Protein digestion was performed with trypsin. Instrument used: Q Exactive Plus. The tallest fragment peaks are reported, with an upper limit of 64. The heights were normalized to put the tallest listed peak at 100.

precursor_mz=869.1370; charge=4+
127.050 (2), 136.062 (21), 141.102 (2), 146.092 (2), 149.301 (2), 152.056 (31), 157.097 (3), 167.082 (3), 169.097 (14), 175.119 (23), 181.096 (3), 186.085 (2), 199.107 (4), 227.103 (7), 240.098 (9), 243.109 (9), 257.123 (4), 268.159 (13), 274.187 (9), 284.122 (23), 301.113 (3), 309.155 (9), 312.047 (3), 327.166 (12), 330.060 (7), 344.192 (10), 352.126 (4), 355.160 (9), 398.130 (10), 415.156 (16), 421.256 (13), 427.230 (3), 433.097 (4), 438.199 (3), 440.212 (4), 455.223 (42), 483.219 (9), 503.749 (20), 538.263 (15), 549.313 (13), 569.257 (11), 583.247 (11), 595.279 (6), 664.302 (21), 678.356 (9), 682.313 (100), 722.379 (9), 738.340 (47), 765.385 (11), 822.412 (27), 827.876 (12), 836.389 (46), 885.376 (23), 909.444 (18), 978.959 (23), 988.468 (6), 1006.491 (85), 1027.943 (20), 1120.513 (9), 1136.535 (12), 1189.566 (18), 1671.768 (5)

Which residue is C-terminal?
Arginine, written R.

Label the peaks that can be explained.
141.102 = int. PA-CO; 169.097 = int. PA; 175.119 = y1; 181.096 = int. PT-H2O; 186.085 = int. GQ; 199.107 = int. PT; 227.103 = int. PE; 243.109 = b3; 257.123 = int. QQ; 274.187 = y2; 284.122 = int. DPA; 301.113 = int. QGD; 309.155 = int. PTQ-H2O; 327.166 = int. PTQ; 355.160 = int. PEQ; 398.130 = b5-NH3; 415.156 = b5; 421.256 = y3; 455.223 = y8²⁺; 483.219 = int. PEQQ; 503.749 = y9²⁺; 538.263 = y10-H3PO4²⁺; 549.313 = y4; 569.257 = int. PADPST; 583.247 = b7; 595.279 = y11-H3PO4²⁺; 664.302 = b8-H2O; 678.356 = y5; 682.313 = b8; 765.385 = y6; 822.412 = y7; 836.389 = y15-H3PO4²⁺; 885.376 = y15²⁺; 909.444 = y8; 978.959 = y18-H3PO4²⁺; 1006.491 = y9; 1027.943 = y18²⁺; 1120.513 = y21-H3PO4²⁺; 1136.535 = b12; 1189.566 = y11-H3PO4; 1671.768 = y15-H3PO4

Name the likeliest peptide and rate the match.
1. GGQGDPAVPTQQPADPSTPEQQNS(ph)PSGSEQFVR (0.99)

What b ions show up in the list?
b3, b5, b7, b8 and b12.

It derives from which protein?
Zinc finger protein 185 (ZNF185, O15231), residues 496 to 528.